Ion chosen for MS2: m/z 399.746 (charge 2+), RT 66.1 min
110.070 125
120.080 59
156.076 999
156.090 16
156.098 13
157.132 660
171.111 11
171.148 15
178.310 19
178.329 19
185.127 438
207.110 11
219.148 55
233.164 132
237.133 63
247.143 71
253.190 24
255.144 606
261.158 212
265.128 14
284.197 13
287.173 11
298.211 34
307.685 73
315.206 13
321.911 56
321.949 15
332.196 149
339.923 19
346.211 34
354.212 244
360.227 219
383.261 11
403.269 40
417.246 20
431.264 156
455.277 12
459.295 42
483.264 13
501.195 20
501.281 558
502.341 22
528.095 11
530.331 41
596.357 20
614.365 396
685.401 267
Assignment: LAIFVVH (prob. 99%)
Modifications: none
Molecular formula: C40H63N9O8
Share of listed intensity explained: 92%
Neutral mass: 797.477 Da
Cleavage: one end was not made by the enzyme
Order not fixed by the main ion series: none
Peaks accounted for: H immonium = 110.070; F immonium = 120.080; y1 = 156.076; a2 = 157.132; b2 = 185.127; internal FV-CO = 219.148; internal IF-CO = 233.164; y2-H2O = 237.133; internal FV = 247.143; y2 = 255.144; internal IF = 261.158; b3 = 298.211; y5^2 = 307.685; internal AIF = 332.196; internal FVV = 346.211; y3 = 354.212; internal IFV = 360.227; internal AIFV = 431.264; internal IFVV = 459.295; y4 = 501.281; y5 = 614.365; y6 = 685.401

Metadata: Species listed for the study: Yarrowia lipolytica and Rhodotorula toruloides. Experimental condition: strain: IFO0880; material: cells; method: label-free data-dependent acquisition, Orbitrap Fusion Lumos. Proteins were cut into peptides with trypsin. Fragmentation method: HCD.